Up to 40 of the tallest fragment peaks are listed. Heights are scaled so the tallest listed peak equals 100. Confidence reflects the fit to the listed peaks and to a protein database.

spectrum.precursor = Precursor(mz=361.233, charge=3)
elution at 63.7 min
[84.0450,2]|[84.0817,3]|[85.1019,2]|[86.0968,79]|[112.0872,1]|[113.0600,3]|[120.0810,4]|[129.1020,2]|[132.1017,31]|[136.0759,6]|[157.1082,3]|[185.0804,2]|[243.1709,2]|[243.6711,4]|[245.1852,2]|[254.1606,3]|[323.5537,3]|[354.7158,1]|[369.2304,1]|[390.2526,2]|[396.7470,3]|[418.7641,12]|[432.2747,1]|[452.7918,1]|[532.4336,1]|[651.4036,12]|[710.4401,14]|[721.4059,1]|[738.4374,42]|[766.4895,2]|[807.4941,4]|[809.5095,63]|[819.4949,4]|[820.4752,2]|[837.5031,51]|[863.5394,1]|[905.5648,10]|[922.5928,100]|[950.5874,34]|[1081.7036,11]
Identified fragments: immonium Q-NH3 (84.0450), immonium L/I (86.0968), immonium R-NH3 (112.0872), y1 (132.1017), y2 (245.1852), b2 (254.1606), b5 (651.4036), a6 (710.4401), b6-NH3 (721.4059), b6 (738.4374), a7 (809.5095), b7-H2O (819.4949), b7-NH3 (820.4752), b7 (837.5031), a8 (922.5928), b8 (950.5874)
Putative IDs:
* RPQLRSVLL (0.99)
Mods: none | Calculated mass: 1080.6768 Da | Cleavages seen: 5 of 8 | Source protein: Isochorismatase domain-containing protein 2 (ISOC2, Q96AB3) | Measured neutral mass: 1080.677 Da

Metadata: The sample is from Homo sapiens. Conditions of this sample: extract: MHC class I immunoprecipitated peptides. Measurement was carried out with no protease digestion. Analysis was carried out on orbitrap.